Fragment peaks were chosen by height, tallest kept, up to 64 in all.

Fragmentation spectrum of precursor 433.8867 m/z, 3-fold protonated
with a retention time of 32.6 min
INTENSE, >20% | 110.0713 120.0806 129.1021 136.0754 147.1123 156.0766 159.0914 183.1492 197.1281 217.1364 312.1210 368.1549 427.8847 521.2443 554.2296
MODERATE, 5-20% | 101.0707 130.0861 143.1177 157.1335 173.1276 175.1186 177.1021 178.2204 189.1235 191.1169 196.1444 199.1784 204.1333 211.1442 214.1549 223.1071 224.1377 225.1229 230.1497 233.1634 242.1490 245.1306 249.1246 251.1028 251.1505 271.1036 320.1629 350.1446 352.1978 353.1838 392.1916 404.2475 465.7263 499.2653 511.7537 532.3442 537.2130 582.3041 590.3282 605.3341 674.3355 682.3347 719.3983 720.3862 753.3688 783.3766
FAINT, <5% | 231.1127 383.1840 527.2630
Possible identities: {"QLQFTKWPDH": "99%"}
Mods: none
Calculated monoisotopic mass: 1298.6408 Da
Error: -1.9 ppm
Intensity explained: 52%
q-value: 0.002
Observed mass: 1298.638 Da
Peptide ends: one end was not made by the enzyme
Assigned peaks: 101.07 -> a1; 110.07 -> immonium H; 120.08 -> immonium F; 156.08 -> y1; 159.09 -> immonium W; 214.15 -> a2; 224.14 -> b2-H2O; 225.12 -> b2-NH3; 230.15 -> internal TK; 231.11 -> internal FT-H2O; 242.15 -> b2; 249.12 -> internal FT; 271.10 -> y2; 350.14 -> y3-H2O; 352.20 -> b3-H2O; 353.18 -> b3-NH3; 368.15 -> y3; 383.18 -> y6-H2O^2; 392.19 -> y6^2; 427.88 -> parent-H2O^3; 465.73 -> y7^2; 499.27 -> b4-H2O; 521.24 -> y8-NH3^2; 527.26 -> internal KWPD; 554.23 -> y4; 682.33 -> y5; 783.38 -> y6

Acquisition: Sample details: run type: standard; material: synthetic tryptic peptide pool. Fragmentation by HCD; spectra measured on Orbitrap Fusion ETD. Material: synthetic peptides.